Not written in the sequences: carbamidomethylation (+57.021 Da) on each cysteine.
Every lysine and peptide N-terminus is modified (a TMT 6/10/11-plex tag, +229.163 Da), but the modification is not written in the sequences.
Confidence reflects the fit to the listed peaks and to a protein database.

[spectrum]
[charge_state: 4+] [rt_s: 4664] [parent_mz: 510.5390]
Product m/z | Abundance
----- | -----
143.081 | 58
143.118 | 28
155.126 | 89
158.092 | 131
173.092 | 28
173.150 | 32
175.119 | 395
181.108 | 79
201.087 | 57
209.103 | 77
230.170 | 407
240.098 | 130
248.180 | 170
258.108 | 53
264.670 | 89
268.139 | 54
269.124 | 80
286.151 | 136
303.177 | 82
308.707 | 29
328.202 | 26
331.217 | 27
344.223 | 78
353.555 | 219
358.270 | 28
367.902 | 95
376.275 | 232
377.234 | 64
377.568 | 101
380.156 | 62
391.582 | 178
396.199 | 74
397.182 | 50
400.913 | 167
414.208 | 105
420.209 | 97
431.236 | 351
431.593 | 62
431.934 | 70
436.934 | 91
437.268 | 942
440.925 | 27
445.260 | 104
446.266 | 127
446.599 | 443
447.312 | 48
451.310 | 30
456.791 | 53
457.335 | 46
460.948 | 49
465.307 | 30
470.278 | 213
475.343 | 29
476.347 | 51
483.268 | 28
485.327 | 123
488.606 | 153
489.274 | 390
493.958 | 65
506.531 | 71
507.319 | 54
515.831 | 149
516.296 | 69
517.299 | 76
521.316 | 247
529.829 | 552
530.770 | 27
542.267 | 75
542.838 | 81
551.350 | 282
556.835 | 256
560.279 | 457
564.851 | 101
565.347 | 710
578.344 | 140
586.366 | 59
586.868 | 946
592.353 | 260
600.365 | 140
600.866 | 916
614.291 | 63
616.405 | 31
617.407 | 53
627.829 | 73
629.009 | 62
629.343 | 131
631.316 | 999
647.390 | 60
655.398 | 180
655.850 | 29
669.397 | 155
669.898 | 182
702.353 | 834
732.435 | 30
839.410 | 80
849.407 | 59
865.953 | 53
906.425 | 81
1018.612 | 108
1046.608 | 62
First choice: RKWEAAHAAEQQR, 0.99
Elemental formula: C83[13C]8H145N27[15N]2O24
Calculated mass: 2038.1226 Da
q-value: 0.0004
Source protein: Isoform 2 of HLA class I histocompatibility antigen, A alpha chain (HLA-A, P04439-2)
Residues: 169-181
Observed mass: 2038.127 Da
Annotated peaks: 175.119 (y(1)), 303.177 (y(2)), 431.236 (y(3)), 560.279 (y(4)), 631.316 (y(5)), 702.353 (y(6)), 839.410 (y(7)), 420.209 (y(7)++), 465.307 (b(3)++), 529.829 (b(4)++), 353.555 (b(4)+++), 565.347 (b(5)++), 377.234 (b(5)+++), 600.866 (b(6)++), 400.913 (b(6)+++), 669.397 (b(7)++), 446.599 (b(7)+++), 470.278 (b(8)+++), 493.958 (b(9)+++), 158.092 (y(1)-NH3), 286.151 (y(2)-NH3), 414.208 (y(3)-NH3), 542.267 (y(4)-H2O), 614.291 (y(5)-NH3), 456.791 (b(3)-NH3++), 521.316 (b(4)-NH3++), 556.835 (b(5)-NH3++), 592.353 (b(6)-NH3++), 143.081 (internal AA), 173.092 (internal EA-CO), 181.108 (internal AH-CO), 201.087 (internal EA), 209.103 (internal AH), 240.098 (internal EQ-H2O), 258.108 (internal EQ), 230.170 (whole tag), 669.898 (b(7)++ 13C)

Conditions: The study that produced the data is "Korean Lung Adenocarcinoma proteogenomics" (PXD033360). Taxonomy: Homo sapiens. Conditions of this sample: material: lung tissue; clinical group: never-smoker lung adenocarcinoma without EGFR or ALK alteration; extract: tryptic peptides, high-pH reversed-phase fraction, global proteome; fraction: 8. Protein cleavage by trypsin. Spectra were acquired by HCD fragmentation; the instrument was Q Exactive.